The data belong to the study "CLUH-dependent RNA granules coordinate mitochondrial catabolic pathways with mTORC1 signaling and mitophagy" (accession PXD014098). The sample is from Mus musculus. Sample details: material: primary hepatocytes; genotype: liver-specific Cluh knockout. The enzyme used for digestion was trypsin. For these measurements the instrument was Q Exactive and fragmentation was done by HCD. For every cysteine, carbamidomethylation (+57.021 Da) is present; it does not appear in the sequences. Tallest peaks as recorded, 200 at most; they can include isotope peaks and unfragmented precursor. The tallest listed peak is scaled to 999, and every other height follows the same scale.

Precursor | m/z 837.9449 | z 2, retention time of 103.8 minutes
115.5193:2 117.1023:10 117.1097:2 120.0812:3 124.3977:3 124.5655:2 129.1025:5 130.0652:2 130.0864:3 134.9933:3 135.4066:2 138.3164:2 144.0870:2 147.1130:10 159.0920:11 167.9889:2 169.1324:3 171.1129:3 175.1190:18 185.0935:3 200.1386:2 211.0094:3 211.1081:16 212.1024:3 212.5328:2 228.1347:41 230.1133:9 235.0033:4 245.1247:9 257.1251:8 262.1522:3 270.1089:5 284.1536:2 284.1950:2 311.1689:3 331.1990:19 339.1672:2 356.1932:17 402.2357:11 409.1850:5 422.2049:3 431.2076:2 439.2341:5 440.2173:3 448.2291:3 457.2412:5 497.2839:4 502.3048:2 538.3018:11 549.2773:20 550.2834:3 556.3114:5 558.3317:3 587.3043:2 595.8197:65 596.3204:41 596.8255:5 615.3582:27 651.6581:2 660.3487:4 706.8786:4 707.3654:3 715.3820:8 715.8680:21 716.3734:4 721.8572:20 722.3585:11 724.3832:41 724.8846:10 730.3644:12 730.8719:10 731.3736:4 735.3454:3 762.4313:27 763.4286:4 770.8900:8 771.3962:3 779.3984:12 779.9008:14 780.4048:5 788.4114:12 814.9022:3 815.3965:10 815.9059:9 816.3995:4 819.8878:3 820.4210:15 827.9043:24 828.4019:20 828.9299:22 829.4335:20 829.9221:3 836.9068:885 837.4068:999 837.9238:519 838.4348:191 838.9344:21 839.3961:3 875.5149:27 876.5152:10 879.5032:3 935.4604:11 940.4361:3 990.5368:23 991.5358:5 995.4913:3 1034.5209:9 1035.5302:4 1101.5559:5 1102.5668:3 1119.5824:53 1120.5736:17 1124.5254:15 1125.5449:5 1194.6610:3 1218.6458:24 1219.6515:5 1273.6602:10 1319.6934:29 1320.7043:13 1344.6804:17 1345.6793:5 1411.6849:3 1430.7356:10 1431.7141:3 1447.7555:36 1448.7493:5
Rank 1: VQQTVQ[+0.9840]DLFGRAPSK - 0.99
Mods: deamidation on Q6 | Chemical formula: C73H119N21O24 | Monoisotopic mass: 1673.8737 Da | Precursor mass error: +0.9 ppm | Intensity explained: 18% | Protein: Stress-70 protein, mitochondrial (Hspa9, P38647) | Residues: 395-409 | Species: Mus musculus
Assignments: 147.1130 y1, 331.1990 y3, 402.2357 y4, 558.3317 y5, 615.3582 y6, 762.4313 y7, 875.5149 y8, 990.5368 y9, 1119.5824 y10, 1218.6458 y11, 1319.6934 y12, 660.3487 y12++, 1447.7555 y13, 724.3832 y13++, 788.4114 y14++, 228.1347 b2, 356.1932 b3, 457.2412 b4, 556.3114 b5, 1273.6602 b11, 1344.6804 b12, 129.1025 y1-H2O, 130.0864 y1-NH3, 1101.5559 y10-H2O, 1430.7356 y13-NH3, 715.3820 y13-H2O++, 715.8680 y13-NH3++, 779.3984 y14-H2O++, 779.9008 y14-NH3++, 211.1081 b2-NH3, 339.1672 b3-NH3, 439.2341 b4-H2O, 440.2173 b4-NH3, 538.3018 b5-H2O, 200.1386 a2, 828.9299 parent-H2O++, 185.0935 int PS, 212.1024 int QT-H2O, 230.1133 int QT, 257.1251 int QQ, 120.0812 immonium F, 716.3734 y13-NH3++ 13C, 724.8846 y13++ 13C, 763.4286 y7 13C, 780.4048 y14-NH3++ 13C, 829.4335 parent-H2O++ 13C, 876.5152 y8 13C, 991.5358 y9 13C, 1102.5668 y10-H2O 13C, 1219.6515 y11 13C, 1320.7043 y12 13C, 1345.6793 b12 13C, 1448.7493 y13 13C